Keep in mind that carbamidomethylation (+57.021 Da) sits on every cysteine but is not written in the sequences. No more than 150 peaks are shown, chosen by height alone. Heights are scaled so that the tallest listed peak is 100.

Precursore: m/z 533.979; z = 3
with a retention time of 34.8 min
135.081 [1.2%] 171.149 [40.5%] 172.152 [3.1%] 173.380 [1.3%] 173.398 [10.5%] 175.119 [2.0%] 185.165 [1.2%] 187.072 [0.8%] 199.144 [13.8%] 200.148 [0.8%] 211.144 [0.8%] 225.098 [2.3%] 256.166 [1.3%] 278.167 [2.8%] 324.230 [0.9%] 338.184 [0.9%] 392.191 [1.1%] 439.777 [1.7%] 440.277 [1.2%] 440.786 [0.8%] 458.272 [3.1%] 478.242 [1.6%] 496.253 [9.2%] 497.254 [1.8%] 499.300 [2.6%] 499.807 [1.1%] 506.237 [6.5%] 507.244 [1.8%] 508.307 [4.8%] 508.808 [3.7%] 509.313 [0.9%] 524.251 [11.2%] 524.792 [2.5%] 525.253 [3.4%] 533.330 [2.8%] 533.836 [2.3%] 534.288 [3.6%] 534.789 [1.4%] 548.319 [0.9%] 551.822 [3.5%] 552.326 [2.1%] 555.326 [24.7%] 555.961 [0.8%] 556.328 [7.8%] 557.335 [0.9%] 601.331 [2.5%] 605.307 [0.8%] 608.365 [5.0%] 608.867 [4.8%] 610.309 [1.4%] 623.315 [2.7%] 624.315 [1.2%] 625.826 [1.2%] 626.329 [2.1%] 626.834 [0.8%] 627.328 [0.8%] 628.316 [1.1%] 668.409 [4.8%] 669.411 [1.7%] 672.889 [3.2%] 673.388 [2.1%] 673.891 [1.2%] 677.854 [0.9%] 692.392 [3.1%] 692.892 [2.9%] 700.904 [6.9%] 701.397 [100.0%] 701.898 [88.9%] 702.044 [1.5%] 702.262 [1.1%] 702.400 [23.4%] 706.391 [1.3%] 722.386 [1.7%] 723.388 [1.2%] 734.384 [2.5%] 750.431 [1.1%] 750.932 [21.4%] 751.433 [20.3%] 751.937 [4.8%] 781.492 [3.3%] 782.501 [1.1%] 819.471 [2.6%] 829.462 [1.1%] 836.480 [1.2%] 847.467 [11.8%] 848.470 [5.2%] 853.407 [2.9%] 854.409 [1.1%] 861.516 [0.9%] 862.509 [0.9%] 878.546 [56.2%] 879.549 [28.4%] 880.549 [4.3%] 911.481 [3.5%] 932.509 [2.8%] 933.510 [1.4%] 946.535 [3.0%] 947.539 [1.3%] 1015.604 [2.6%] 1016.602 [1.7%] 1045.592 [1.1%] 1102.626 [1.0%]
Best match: VVGQ(deam)LSHPLLPPSVR 99%
PTMs: deamidation on Q4
Formula: C73H122N20O20
Monoisotopic mass: 1598.9144 Da
Matched intensity: 79%
Cleavages seen: 12 of 14
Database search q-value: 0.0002
From protein: Outer membrane protein assembly factor BamB (FEAC_29150, A0A0D8FPZ5)
Residues: 42-56
Organism: Ferrimicrobium acidiphilum
Marked peaks: 175.119 (y1) | 458.272 (y4) | 555.326 (y5) | 278.167 (y5++) | 668.409 (y6) | 781.492 (y7) | 878.546 (y8) | 439.777 (y8++) | 1015.604 (y9) | 508.307 (y9++) | 551.822 (y10++) | 608.365 (y11++) | 672.889 (y12++) | 701.397 (y13++) | 750.932 (y14++) | 199.144 (b2) | 256.166 (b3) | 722.386 (b7) | 861.516 (y8-NH3) | 499.300 (y9-H2O++) | 692.392 (y13-H2O++) | 171.149 (a2) | 187.072 (int. GQ(deam)) | 211.144 (int. PL) | 225.098 (int. SH) | 324.230 (int. PLL) | 338.184 (int. LSH) | 172.152 (a2 isotope) | 200.148 (b2 isotope) | 440.277 (y8++ isotope) | 499.807 (y9-H2O++ isotope) | 508.808 (y9++ isotope) | 509.313 (y9++ 2nd isotope) | 552.326 (y10++ isotope) | 556.328 (y5 isotope) | 557.335 (y5 2nd isotope) | 608.867 (y11++ isotope) | 669.411 (y6 isotope) | 673.388 (y12++ isotope) | 673.891 (y12++ 2nd isotope) | 692.892 (y13-H2O++ isotope) | 701.898 (y13++ isotope) | 702.400 (y13++ 2nd isotope) | 723.388 (b7 isotope) | 751.433 (y14++ isotope) | 751.937 (y14++ 2nd isotope) | 782.501 (y7 isotope) | 879.549 (y8 isotope) | 880.549 (y8 2nd isotope) | 1016.602 (y9 isotope)

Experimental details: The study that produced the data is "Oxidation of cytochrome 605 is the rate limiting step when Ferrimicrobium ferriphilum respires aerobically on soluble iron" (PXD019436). Sample species: Ferrimicrobium acidiphilum DSM 19497. Sample details: run type: fraction series; strain: DSM 19497; material: cells; fraction: basic reverse phase fraction 02. Digestion was done with trypsin. The spectra come from Orbitrap Fusion, and fragmentation was by HCD.